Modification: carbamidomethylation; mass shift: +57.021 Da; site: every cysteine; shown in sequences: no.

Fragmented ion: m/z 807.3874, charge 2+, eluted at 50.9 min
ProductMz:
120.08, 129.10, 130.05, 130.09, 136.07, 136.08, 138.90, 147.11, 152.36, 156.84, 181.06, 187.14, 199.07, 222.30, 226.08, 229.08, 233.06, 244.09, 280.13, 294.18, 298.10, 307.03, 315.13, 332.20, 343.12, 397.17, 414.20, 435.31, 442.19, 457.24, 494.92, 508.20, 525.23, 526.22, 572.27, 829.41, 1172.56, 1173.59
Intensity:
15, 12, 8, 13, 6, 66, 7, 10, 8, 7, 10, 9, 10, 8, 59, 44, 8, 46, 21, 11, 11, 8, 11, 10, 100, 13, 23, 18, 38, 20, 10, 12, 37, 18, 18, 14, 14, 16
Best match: [+42.0106]-GENVTIESVADYFK
Est. probability: 99%
Lower-ranked matches: nothing close
Modified residues: acetylation on the N-terminus
Formula: C72H108N16O26
Calculated monoisotopic mass: 1612.7621 Da
Share of listed intensity explained: 74%
Backbone bonds with an ion: 8 of 13
Protein: RNA-binding protein FUS (FUS, P35637)
Residues: 293-306
Residues whose order the peaks leave open: G1-E2, T5-E7, S8-A10
Ion assignments: 120.08 = immonium F; 129.10 = y1-H2O; 130.09 = y1-NH3; 136.08 = immonium Y; 147.11 = y1; 226.08 = internal EN-H2O; 229.08 = b2; 244.09 = internal EN; 294.18 = y2; 315.13 = a3; 343.12 = b3; 414.20 = a4; 442.19 = b4; 457.24 = y3; 525.23 = b5-H2O; 526.22 = b5-NH3; 572.27 = y4; 829.41 = y7; 1172.56 = y10

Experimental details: The sample material stems from Homo sapiens. Note that fragmentation was by HCD.